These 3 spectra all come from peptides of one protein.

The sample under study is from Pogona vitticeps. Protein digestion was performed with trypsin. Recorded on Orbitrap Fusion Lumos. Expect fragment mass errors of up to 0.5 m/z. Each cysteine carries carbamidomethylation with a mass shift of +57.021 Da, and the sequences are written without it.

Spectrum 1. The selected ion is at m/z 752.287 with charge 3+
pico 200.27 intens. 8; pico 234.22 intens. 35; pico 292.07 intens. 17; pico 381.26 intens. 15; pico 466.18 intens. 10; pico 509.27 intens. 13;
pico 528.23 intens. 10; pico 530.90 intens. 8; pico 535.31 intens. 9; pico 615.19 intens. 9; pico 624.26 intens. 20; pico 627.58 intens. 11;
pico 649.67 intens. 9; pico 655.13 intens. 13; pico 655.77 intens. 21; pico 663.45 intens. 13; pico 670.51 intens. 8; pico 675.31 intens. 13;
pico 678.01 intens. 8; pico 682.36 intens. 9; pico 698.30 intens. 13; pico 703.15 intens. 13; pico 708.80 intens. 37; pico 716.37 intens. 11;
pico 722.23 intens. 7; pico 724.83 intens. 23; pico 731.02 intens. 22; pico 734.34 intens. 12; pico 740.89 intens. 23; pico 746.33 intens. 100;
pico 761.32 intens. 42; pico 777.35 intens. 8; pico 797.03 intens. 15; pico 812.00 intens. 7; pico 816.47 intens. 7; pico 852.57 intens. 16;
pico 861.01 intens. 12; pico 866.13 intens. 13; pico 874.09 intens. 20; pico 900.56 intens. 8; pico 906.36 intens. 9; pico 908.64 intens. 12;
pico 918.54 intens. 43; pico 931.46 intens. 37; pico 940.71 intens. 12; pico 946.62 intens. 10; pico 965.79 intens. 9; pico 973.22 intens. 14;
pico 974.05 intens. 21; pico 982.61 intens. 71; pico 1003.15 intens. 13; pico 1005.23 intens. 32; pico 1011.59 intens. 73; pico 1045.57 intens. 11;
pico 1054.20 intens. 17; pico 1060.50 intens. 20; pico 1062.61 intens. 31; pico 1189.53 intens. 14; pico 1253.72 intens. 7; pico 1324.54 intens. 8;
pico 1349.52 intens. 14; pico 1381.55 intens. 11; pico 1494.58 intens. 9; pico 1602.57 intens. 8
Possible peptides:
- MCKDQNECEEGIHDCDSK 99%
Peaks accounted for:
y2: 234.22
b2: 292.07
y6++: 381.26
y8++: 466.18
y4: 509.27
y9++: 530.90
b4: 535.31
y5: 624.26
y11++: 675.31
b11-H2O++: 682.36
y17+++: 708.80
y12-H2O++: 731.02
precursor-H2O+++: 746.33
y6: 761.32
b6: 777.35
y13++: 797.03
b13++: 816.47
y14++: 861.01
b14++: 874.09
b7: 906.36
y15++: 918.54
y8: 931.46
y16++: 982.61
b16++: 1011.59
y9: 1060.50
y17++: 1062.61
y10: 1189.53
b10: 1324.54
y11: 1349.52
b11: 1381.55
b12: 1494.58

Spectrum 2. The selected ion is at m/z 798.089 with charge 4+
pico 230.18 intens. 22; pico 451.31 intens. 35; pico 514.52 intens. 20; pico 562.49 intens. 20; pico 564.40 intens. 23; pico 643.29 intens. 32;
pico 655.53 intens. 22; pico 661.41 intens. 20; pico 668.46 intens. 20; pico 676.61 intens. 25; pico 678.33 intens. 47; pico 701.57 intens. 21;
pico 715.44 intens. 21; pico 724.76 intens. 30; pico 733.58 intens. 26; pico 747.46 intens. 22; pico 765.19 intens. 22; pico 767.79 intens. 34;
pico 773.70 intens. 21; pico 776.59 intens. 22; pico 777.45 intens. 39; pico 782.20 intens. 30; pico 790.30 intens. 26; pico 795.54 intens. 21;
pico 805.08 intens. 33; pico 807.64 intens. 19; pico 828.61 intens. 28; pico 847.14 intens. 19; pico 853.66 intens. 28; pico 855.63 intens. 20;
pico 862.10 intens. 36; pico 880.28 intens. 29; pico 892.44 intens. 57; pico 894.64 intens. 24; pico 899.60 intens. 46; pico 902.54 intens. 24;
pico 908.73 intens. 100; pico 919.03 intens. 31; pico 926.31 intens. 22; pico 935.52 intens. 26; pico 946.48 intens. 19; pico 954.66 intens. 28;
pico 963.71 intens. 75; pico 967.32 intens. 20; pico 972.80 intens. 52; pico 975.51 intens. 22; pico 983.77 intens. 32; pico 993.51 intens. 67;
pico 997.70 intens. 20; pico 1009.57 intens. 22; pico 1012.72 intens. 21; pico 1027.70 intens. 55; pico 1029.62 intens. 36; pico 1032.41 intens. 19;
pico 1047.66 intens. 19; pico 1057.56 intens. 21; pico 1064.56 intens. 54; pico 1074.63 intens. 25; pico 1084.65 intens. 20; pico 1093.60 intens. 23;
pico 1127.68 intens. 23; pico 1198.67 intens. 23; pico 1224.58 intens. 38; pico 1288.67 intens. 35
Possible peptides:
- CPPGFTQHHSACIDNNECATDVNLCGSK 99%
Peaks accounted for:
a2: 230.18
y4: 451.31
y5: 564.40
y6: 678.33
b13++: 747.46
y7: 777.45
b14++: 805.08
b15++: 862.10
y8: 892.44
b16++: 919.03
b25+++: 967.32
y9-H2O: 975.51
b17++: 983.77
y9: 993.51
y10: 1064.56
y11: 1224.58

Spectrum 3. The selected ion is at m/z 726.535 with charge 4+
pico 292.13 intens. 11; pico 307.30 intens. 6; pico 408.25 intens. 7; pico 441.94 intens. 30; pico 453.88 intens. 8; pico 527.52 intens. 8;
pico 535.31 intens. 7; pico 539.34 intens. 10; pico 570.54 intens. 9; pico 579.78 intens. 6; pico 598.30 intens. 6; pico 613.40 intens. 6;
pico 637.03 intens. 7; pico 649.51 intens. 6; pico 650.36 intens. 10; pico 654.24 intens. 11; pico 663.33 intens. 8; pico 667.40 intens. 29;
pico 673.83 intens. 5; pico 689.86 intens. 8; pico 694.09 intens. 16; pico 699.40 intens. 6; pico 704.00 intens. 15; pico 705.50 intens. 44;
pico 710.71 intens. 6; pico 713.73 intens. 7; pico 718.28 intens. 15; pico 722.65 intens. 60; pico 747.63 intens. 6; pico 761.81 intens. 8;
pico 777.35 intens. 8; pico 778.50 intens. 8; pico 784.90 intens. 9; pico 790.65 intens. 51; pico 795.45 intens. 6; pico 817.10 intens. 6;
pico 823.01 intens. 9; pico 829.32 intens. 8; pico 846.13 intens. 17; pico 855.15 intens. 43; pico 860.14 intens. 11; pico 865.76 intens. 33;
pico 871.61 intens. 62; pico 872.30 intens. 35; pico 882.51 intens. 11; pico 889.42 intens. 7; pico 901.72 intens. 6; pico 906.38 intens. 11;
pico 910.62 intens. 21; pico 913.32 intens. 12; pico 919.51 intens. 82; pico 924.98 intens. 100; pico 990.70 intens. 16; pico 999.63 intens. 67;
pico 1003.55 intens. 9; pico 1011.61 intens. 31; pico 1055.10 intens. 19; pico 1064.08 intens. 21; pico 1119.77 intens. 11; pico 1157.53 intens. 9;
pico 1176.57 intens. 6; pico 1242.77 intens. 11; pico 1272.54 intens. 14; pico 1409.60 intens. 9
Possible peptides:
- MCKDQNECEEGIHDCDSKQMTCK 99%
Peaks accounted for:
b2: 292.13
y2: 307.30
y3: 408.25
y7++: 441.94
b7++: 453.88
y13+++: 527.52
b4: 535.31
y4: 539.34
y14+++: 570.54
b9++: 598.30
y15+++: 613.40
y10++: 637.03
y5-NH3: 650.36
b5: 663.33
y5: 667.40
y11++: 705.50
y12++: 761.81
b6: 777.35
y13++ or y19+++: 790.65
y6: 795.45
y14-H2O++: 846.13
y14++: 855.15
y21+++: 871.61
y7: 882.51
b7-NH3: 889.42
b7: 906.38
y15-H2O++: 910.62
y15++: 919.51
y22+++: 924.98
y16++: 999.63
b16++: 1011.61
b17++ or y17-H2O++: 1055.10
y17++: 1064.08
y9: 1157.53
y20++: 1242.77
y10: 1272.54
y11: 1409.60

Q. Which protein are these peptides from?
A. Fibrillin-1 isoform X1 (FBN1, A0ABM5EYF8).